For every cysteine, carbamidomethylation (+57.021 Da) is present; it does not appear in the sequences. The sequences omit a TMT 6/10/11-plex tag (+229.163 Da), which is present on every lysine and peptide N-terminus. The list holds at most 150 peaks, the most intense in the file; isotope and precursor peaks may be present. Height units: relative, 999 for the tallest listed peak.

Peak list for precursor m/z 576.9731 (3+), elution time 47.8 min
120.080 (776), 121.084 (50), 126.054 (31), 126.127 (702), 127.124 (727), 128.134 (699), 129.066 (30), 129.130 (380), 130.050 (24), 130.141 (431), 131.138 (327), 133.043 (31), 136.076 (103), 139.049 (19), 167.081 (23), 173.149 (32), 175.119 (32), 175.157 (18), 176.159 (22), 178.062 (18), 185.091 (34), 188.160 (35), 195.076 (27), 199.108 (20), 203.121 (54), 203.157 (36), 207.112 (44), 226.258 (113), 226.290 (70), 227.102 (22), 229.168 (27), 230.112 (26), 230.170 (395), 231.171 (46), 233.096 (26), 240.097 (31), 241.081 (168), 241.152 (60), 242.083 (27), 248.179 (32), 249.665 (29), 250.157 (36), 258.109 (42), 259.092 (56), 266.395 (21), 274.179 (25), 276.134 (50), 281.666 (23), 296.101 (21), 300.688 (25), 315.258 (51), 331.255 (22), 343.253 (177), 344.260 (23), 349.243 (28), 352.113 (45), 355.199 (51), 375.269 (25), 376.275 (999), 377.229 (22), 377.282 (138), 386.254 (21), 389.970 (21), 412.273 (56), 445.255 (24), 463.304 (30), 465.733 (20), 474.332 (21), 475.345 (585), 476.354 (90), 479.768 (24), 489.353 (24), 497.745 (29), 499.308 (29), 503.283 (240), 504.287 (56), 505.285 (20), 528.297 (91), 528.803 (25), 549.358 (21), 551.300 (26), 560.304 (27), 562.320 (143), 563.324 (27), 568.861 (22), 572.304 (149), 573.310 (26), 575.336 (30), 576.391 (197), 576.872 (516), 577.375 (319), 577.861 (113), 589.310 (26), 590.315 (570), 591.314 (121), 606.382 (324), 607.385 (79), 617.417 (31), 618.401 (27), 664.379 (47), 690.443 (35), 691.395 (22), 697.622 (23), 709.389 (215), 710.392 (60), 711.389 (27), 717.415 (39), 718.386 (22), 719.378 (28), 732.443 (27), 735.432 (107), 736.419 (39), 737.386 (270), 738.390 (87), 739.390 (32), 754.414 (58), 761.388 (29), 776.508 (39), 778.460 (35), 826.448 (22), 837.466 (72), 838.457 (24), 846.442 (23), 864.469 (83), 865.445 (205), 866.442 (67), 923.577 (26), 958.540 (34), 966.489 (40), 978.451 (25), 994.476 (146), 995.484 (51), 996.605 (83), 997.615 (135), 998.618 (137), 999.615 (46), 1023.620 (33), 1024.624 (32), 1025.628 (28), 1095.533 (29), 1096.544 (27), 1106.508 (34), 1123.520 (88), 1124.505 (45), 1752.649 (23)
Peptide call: LCSFQEEMVK
Probability: 99%
Mods: only the fixed ones
Theoretical neutral mass: 1727.8992 Da
Error: -1.0 ppm
Matched intensity: 70%
Protein match: Hyaluronan mediated motility receptor (HMMR, O75330)
Organism: Homo sapiens
Neutral mass: 1727.897 Da
Order not shown by the fragments: none
Matched peaks:
ion	m/z
imm. F	120.080
imm. F+i	121.084
reporter ion	126.127
reporter ion	127.124
reporter ion	128.134
reporter ion	129.130
reporter ion	130.141
reporter ion	131.138
imm. C(cam)	133.043
internal QE-CO	230.112
cleaved tag	230.170
cleaved tag+i	231.171
internal QE-H2O	240.097
internal EE-H2O	241.081
internal EE-H2O+i	242.083
internal QE	258.109
internal EE	259.092
internal FQ	276.134
a1	315.258
b1	343.253
b1+i	344.260
y1	376.275
y1+i	377.282
y2	475.345
b2	503.283
b2+i	504.287
a3	562.320
a3+i	563.324
b3-H2O	572.304
b3-H2O+i	573.310
b3	590.315
b3+i	591.314
y3	606.382
y3+i	607.385
a4	709.389
a4+i	710.392
a4+2i	711.389
y4-H2O	717.415
b4-H2O	719.378
y4	735.432
b4	737.386
b4+i	738.390
b4+2i	739.390
y5	864.469
b5	865.445
b5+i	866.442
a6	966.489
b6	994.476
b6+i	995.484
a7	1095.533
a7+i	1096.544
b7-NH3	1106.508
b7	1123.520

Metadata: Sample: Homo sapiens. Conditions of this sample: strain: SaOS-2; material: osteosarcoma cells; tmt mix: MST4 overexpression and empty vector control, three replicates each. Proteins were cut into peptides with trypsin. Instrument: Orbitrap Fusion, HCD.